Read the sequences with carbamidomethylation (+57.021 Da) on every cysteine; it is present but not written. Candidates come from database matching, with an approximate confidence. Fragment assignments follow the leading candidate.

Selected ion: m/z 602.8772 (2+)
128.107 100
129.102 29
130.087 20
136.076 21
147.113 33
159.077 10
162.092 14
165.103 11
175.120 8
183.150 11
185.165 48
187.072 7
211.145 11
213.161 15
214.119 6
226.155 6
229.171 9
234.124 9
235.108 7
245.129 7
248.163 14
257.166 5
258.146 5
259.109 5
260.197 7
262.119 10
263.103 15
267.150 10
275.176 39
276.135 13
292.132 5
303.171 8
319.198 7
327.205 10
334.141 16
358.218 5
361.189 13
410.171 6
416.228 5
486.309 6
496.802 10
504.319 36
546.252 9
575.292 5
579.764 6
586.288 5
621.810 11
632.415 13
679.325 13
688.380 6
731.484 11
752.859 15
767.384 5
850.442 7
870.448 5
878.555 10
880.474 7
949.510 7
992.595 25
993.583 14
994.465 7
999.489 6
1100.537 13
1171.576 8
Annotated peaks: 147.11 y1 +K, 260.20 y2 +I, 504.32 y4 +PF, 632.42 y5 +K, 731.48 y6 +V, 878.56 y7 +F, 992.60 y8 +N, 496.80 y8++, 213.16 b2 +IV, 327.21 b3 +N, 129.10 y1-H2O, 130.09 y1-NH3, 486.31 y4-H2O, 185.17 a2, 361.19 internal VNF
Candidates:
1) IVNFVKPFIK (0.99)
PTMs: none; Elemental formula: C61H97N13O12; Theoretical neutral mass: 1203.7380 Da; Error: +1.6 ppm; Explained intensity: 34%; Cleavages seen: 7 of 9; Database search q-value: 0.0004; Protein: CRAL-TRIO domain-containing protein (A0A8R2AJ51); Residues: 207-216; Taxon: Bombyx mori; Residues whose order the peaks leave open: I1-V2, P7-F8

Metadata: This sample is of Bombyx mori origin. Experimental condition: material: whole animal; time: pupa, day 3 post-pupation; stage: pupa. The proteins had been digested by trypsin. Recorded with HCD fragmentation (instrument: Orbitrap Exploris 480).